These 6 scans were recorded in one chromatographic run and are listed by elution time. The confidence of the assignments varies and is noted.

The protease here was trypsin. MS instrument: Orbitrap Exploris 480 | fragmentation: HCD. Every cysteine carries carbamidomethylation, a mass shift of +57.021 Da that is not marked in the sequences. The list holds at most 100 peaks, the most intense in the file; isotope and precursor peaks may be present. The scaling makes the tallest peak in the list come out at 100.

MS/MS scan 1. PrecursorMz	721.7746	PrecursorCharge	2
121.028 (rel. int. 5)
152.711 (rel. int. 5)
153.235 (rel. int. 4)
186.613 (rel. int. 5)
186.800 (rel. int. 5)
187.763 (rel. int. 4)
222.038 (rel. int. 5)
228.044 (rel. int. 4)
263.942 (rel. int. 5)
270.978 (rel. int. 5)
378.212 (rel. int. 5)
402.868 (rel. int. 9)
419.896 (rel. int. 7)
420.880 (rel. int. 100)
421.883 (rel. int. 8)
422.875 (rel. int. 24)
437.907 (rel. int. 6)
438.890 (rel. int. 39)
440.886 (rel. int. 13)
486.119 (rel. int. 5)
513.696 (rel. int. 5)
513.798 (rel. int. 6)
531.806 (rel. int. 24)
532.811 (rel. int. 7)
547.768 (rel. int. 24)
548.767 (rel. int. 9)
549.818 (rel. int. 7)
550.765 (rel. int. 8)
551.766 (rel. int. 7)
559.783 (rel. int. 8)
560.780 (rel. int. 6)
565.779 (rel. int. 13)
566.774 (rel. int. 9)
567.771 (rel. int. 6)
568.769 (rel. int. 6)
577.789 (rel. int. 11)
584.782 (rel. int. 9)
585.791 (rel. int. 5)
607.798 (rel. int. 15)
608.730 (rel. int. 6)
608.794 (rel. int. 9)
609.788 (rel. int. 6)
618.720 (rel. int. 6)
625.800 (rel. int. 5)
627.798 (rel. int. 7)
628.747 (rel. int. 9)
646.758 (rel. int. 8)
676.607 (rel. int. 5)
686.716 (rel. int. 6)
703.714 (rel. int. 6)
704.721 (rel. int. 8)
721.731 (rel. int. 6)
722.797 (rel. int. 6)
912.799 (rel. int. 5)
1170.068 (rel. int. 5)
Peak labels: none
Hits: none found

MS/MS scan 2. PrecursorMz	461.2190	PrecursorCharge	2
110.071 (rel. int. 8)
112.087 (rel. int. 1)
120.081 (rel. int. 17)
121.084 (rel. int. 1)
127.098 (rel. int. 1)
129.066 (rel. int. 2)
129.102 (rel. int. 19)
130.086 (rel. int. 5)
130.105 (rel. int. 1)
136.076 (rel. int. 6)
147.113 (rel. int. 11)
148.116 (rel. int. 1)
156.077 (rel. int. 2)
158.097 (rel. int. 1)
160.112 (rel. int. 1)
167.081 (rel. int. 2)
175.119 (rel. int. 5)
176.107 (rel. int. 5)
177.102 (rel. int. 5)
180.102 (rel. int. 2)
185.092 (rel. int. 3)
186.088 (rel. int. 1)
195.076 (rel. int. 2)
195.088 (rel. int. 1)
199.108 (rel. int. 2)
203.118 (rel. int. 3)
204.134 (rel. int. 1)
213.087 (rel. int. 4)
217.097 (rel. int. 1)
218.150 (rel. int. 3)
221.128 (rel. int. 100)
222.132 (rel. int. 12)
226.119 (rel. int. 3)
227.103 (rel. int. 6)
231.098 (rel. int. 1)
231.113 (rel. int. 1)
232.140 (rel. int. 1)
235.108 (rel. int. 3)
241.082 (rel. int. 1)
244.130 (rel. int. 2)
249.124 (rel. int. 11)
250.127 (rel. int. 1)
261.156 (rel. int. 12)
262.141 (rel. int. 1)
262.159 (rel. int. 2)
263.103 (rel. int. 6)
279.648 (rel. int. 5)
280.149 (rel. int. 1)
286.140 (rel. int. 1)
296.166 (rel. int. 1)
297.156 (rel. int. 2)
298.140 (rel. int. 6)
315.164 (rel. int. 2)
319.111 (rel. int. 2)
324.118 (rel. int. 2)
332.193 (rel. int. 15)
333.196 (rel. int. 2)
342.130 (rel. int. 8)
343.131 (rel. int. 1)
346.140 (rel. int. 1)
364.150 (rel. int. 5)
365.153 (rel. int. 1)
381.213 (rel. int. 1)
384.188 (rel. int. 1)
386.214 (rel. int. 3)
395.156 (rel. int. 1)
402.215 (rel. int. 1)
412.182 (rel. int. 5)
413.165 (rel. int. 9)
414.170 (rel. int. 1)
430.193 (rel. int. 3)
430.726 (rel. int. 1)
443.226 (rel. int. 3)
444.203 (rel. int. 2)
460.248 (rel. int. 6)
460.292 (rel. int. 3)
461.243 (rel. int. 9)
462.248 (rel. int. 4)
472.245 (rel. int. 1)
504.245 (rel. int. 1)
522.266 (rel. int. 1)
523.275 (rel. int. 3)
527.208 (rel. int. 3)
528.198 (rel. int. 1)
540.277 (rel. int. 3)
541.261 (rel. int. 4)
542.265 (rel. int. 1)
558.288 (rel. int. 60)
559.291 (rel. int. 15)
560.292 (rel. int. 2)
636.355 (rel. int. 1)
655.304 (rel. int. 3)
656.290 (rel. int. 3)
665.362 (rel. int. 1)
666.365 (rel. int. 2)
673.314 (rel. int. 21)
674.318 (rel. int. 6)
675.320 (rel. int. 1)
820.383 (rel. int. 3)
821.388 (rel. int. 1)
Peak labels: 147.113 y1 +K, 261.156 y2 +N, 332.193 y3 +A, 558.288 y5 +PE, 279.648 y5(2+), 673.314 y6 +D, 820.383 y7 +F, 249.124 b2 +TF, 364.150 b3 +D, 129.102 y1-18, 130.086 y1-17, 244.130 y2-17, 315.164 y3-17, 443.226 y4-18, 540.277 y5-18, 541.261 y5-17, 655.304 y6-18, 656.290 y6-17, 231.113 b2-18, 346.140 b3-18, 221.128 a2, 185.092 int(DP-28), 186.088 int(AN), 199.108 int(PE-28), 213.087 int(DP), 227.103 int(PE), 235.108 int(FD-28), 263.103 int(FD), 298.140 int(PEA), 324.118 int(DPE-18), 342.130 int(DPE), 412.182 int(PEAN), 413.165 int(DPEA), 120.081 imm(F), 121.084 imm(F) isotope, 130.105 y1-18 isotope, 148.116 y1 isotope, 222.132 a2 isotope, 250.127 b2 isotope, 262.159 y2 isotope, 280.149 y5(2+) isotope, 333.196 y3 isotope, 343.131 int(DPE) isotope, 365.153 b3 isotope, 414.170 int(DPEA) isotope, 542.265 y5-17 isotope, 559.291 y5 isotope, 560.292 y5 2nd isotope, 674.318 y6 isotope, 675.320 y6 2nd isotope, 821.388 y7 isotope
Hits:
- TFDPEANK: probable
Calculated mass: 920.4240 Da
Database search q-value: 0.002

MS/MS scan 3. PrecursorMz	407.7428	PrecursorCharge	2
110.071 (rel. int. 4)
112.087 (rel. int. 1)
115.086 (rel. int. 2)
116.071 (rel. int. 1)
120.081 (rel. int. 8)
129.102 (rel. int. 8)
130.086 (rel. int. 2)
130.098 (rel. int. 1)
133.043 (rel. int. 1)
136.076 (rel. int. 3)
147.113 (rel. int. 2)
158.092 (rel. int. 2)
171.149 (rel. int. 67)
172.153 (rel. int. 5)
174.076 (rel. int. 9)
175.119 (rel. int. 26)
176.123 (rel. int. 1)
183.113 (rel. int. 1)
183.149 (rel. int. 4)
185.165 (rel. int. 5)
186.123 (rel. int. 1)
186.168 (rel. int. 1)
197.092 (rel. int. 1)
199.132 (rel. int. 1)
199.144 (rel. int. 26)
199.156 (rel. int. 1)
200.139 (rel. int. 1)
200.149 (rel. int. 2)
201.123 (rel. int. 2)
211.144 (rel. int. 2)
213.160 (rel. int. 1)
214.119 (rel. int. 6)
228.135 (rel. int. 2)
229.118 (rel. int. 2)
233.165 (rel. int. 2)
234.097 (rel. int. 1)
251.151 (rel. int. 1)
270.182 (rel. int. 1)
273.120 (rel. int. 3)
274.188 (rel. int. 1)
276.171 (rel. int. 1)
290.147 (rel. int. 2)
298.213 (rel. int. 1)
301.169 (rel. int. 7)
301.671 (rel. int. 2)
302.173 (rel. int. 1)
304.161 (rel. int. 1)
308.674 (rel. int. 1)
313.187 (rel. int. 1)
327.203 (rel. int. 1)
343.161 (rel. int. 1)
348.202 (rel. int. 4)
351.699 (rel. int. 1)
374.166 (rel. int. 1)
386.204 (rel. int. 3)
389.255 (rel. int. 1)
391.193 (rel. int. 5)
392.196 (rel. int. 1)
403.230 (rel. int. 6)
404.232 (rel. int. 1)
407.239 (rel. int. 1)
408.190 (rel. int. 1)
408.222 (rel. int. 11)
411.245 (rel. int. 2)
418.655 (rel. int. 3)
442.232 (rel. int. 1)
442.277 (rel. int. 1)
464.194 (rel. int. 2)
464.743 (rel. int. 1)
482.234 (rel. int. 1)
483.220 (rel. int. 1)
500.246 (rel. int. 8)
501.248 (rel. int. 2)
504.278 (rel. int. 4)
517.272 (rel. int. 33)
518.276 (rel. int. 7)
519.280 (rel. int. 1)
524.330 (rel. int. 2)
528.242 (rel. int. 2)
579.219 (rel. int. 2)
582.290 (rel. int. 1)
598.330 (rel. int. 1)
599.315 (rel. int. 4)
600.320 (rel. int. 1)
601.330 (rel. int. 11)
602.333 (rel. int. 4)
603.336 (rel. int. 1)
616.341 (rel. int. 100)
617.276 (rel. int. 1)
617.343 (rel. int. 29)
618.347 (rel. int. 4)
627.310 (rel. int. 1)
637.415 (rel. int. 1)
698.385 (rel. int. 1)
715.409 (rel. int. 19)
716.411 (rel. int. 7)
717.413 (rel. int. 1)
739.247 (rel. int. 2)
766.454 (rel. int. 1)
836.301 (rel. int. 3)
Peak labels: 175.119 y1 +R, 290.147 y2 +D, 403.230 y3 +L, 517.272 y4 +N, 616.341 y5 +V, 308.674 y5(2+), 715.409 y6 +V, 199.144 b2 +VV, 298.213 b3 +V, 158.092 y1-17, 273.120 y2-17, 386.204 y3-17, 500.246 y4-17, 598.330 y5-18, 599.315 y5-17, 698.385 y6-17, 171.149 a2, 186.123 int(VN-28), 200.139 int(NL-28), 201.123 int(LD-28), 214.119 int(VN), 228.135 int(NL), 229.118 int(LD), 313.187 int(VVN), 327.203 int(VNL), 343.161 int(NLD), 442.232 int(VNLD), 112.087 imm(R-17), 172.153 a2 isotope, 176.123 y1 isotope, 200.149 b2 isotope, 404.232 y3 isotope, 501.248 y4-17 isotope, 518.276 y4 isotope, 519.280 y4 2nd isotope, 600.320 y5-17 isotope, 617.343 y5 isotope, 618.347 y5 2nd isotope, 716.411 y6 isotope, 717.413 y6 2nd isotope
Hits:
- VVVNLDR: probable
Calculated mass: 813.4709 Da
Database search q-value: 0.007

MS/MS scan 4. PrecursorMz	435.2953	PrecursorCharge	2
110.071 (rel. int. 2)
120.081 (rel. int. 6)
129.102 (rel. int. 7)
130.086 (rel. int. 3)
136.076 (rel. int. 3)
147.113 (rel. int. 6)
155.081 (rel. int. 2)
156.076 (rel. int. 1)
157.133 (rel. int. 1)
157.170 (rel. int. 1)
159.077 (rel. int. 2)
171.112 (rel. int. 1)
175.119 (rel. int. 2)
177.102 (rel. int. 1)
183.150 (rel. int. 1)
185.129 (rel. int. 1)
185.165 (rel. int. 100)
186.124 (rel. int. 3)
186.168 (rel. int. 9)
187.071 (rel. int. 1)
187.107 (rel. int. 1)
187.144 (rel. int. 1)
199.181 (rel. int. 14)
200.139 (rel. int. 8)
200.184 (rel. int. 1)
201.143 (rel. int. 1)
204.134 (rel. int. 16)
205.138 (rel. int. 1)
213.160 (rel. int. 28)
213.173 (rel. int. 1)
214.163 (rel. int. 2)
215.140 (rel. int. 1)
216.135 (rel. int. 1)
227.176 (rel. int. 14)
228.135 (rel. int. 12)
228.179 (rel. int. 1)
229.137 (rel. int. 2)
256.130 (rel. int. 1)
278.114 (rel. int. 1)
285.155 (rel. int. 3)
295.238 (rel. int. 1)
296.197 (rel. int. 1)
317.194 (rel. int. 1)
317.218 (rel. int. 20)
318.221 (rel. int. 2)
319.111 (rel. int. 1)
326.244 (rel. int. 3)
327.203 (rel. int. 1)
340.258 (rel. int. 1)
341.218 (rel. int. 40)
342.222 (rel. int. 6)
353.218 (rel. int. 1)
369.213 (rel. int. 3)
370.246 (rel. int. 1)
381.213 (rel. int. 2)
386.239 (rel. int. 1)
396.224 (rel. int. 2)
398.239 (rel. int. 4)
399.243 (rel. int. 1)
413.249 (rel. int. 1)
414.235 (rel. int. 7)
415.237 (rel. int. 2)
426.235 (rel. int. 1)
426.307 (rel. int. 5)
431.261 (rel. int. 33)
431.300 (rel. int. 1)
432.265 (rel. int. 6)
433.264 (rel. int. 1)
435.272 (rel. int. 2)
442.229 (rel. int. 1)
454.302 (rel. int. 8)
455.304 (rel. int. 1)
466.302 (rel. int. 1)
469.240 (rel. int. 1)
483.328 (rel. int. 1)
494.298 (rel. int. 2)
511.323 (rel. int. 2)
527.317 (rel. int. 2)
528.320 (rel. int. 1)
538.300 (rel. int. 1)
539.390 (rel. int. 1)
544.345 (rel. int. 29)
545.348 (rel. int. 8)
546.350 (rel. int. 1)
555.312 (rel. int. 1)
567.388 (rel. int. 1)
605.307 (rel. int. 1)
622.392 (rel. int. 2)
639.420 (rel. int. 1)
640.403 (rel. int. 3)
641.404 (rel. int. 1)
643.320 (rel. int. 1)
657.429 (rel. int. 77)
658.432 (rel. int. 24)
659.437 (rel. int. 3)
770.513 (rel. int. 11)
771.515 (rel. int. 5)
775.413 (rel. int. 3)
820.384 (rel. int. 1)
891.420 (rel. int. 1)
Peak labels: 147.113 y1 +K, 204.134 y2 +G, 317.218 y3 +L, 431.261 y4 +N, 216.135 y4(2+), 544.345 y5 +I, 657.429 y6 +L, 770.513 y7 +I, 213.160 b2 +VI, 326.244 b3 +L, 129.102 y1-18, 130.086 y1-17, 186.124 y2-18, 187.107 y2-17, 413.249 y4-18, 414.235 y4-17, 527.317 y5-17, 640.403 y6-17, 185.165 a2, 171.112 int(LG), 199.181 int(IL-28), 200.139 int(IN-28), 227.176 int(IL), 228.135 int(IN), 285.155 int(NLG), 340.258 int(ILI), 341.218 int(LIN), 398.239 int(INLG), 454.302 int(ILIN), 186.168 a2 isotope, 200.184 int(IL-28) isotope, 201.143 int(IN-28) isotope, 205.138 y2 isotope, 214.163 b2 isotope, 228.179 int(IL) isotope, 229.137 int(IN) isotope, 318.221 y3 isotope, 342.222 int(LIN) isotope, 399.243 int(INLG) isotope, 415.237 y4-17 isotope, 432.265 y4 isotope, 433.264 y4 2nd isotope, 455.304 int(ILIN) isotope, 528.320 y5-17 isotope, 545.348 y5 isotope, 546.350 y5 2nd isotope, 641.404 y6-17 isotope, 658.432 y6 isotope, 659.437 y6 2nd isotope, 771.515 y7 isotope
Hits:
- VILINLGK: secure
Calculated mass: 868.5746 Da
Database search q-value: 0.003

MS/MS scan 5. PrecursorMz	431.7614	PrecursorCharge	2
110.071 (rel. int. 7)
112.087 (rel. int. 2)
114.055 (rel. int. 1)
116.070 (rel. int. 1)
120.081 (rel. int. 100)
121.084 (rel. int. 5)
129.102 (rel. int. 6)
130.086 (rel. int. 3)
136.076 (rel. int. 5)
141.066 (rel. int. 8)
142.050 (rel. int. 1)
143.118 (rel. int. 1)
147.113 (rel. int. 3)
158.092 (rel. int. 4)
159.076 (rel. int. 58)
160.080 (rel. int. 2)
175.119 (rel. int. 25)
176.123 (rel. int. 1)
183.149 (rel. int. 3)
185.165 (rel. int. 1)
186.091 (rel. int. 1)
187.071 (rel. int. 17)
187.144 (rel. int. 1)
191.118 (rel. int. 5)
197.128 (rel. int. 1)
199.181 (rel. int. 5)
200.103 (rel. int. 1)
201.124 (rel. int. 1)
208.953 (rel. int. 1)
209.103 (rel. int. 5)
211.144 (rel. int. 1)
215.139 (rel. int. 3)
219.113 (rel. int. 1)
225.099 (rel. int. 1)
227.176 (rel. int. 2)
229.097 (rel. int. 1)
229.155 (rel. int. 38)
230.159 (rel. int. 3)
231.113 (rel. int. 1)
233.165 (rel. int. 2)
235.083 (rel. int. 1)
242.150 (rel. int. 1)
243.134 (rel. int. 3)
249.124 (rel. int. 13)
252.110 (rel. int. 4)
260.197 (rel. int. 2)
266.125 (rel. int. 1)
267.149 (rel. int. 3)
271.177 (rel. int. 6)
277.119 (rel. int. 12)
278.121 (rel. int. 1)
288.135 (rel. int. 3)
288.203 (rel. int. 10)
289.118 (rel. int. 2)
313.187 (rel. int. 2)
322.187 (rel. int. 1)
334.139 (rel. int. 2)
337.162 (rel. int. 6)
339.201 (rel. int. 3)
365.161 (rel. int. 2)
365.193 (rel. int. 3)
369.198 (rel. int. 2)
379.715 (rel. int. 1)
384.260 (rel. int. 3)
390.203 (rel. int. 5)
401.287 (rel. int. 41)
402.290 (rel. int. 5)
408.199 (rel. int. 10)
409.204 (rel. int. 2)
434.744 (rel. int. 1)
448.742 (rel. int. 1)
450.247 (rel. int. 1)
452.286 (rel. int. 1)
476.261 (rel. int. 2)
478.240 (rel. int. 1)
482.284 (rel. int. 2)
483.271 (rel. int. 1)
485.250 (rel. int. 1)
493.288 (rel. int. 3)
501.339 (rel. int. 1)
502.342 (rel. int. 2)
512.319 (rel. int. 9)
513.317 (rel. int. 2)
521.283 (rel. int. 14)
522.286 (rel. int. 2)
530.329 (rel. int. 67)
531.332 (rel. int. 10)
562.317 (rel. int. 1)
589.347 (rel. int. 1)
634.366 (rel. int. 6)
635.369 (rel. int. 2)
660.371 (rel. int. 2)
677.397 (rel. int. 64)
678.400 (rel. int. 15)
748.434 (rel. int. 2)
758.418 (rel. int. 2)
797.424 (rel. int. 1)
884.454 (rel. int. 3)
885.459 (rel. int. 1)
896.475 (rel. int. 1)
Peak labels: none
Hits: no confident match
Part of the spectrum fits: DAFELIR (2+, m/z 432.24): 175.119 y1, 187.071 b2, 288.203 y2, 334.139 b3, 401.287 y3, 530.329 y4, 677.397 y5, 748.434 y6

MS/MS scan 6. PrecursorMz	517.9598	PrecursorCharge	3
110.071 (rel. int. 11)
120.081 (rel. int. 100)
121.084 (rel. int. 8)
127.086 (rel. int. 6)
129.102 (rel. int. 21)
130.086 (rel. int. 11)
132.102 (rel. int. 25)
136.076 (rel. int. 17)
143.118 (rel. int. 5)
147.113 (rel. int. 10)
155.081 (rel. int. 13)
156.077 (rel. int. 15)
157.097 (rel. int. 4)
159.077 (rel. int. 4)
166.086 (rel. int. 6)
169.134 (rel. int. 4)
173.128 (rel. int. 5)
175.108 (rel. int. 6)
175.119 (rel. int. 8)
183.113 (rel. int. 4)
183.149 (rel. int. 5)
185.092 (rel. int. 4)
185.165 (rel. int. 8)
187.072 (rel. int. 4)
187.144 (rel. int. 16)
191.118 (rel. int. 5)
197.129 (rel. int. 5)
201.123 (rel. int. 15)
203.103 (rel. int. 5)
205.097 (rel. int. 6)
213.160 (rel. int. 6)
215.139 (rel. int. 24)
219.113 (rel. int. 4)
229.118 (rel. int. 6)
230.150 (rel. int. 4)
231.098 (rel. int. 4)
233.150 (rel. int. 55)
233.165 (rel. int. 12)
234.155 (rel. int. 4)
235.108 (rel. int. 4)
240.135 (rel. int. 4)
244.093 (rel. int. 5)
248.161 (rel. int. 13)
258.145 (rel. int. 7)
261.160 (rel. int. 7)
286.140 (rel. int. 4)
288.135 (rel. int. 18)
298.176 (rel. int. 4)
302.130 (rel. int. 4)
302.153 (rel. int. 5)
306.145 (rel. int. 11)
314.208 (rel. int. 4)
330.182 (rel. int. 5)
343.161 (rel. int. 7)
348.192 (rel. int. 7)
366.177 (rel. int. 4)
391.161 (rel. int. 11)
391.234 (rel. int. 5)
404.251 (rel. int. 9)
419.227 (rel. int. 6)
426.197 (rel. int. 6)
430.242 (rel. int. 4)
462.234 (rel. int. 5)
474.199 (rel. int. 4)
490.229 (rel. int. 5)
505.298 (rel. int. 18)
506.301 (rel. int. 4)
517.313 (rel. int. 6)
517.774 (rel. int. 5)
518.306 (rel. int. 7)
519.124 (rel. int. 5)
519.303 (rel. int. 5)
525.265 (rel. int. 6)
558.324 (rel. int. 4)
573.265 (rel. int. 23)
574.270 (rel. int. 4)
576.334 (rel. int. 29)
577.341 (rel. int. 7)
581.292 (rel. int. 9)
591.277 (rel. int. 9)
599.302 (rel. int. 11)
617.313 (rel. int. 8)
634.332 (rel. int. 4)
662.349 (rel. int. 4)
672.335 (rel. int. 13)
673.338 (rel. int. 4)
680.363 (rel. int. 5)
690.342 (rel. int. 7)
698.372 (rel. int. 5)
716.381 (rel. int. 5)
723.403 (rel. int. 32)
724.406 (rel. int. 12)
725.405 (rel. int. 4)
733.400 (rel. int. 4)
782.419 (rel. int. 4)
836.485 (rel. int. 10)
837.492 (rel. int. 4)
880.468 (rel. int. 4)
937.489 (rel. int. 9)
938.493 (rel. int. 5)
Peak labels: 147.113 y1 +K, 248.161 y2 +T, 404.251 y4 +GV, 505.298 y5 +T, 576.334 y6 +A, 723.403 y7 +F, 836.485 y8 +L, 203.103 b2 +TT, 617.313 b6, 716.381 b7 +V, 129.102 y1-18, 130.086 y1-17, 230.150 y2-18, 558.324 y6-18, 185.092 b2-18, 298.176 b3-18, 599.302 b6-18, 698.372 b7-18, 175.108 a2, 240.135 int(TGV-18), 258.145 int(TGV), 120.081 imm(F), 121.084 imm(F) isotope, 506.301 y5 isotope, 577.341 y6 isotope, 724.406 y7 isotope, 725.405 y7 2nd isotope, 837.492 y8 isotope
Hits:
- TTLTEAVLFATGVTK: secure
Calculated mass: 1550.8556 Da
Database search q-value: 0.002